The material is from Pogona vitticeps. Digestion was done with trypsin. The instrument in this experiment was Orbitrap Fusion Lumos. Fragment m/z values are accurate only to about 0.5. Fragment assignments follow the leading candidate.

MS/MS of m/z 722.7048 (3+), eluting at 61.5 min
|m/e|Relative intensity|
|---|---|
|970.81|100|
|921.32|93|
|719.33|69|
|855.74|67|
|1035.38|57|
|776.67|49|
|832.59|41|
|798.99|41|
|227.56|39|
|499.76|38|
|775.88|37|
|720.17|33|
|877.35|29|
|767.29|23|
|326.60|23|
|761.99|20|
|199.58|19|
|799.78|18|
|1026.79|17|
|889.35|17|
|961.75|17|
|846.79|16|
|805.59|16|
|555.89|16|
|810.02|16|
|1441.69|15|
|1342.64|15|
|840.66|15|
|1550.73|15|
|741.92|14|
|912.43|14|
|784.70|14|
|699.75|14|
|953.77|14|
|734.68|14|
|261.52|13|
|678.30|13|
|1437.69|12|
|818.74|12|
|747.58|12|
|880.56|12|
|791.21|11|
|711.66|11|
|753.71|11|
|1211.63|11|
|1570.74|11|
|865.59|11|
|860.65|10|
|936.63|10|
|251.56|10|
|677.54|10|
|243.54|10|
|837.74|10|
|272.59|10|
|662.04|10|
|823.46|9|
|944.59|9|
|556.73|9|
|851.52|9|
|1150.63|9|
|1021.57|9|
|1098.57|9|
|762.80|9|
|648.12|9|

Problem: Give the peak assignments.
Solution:
mz,ion
1021.57,b9
1150.63,b10 +E
662.04,b12 2+ +GD
1437.69,b13 +D
719.33,b13 2+
1550.73,b14 +L
775.88,b14 2+
832.59,b15 2+ +I
889.35,b16 2+ +L
953.77,b17 2+ +E
823.46,b15-H2O 2+
944.59,b17-H2O 2+

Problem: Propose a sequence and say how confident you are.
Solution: IHVKPDMSLEGDDLILEIE, almost certain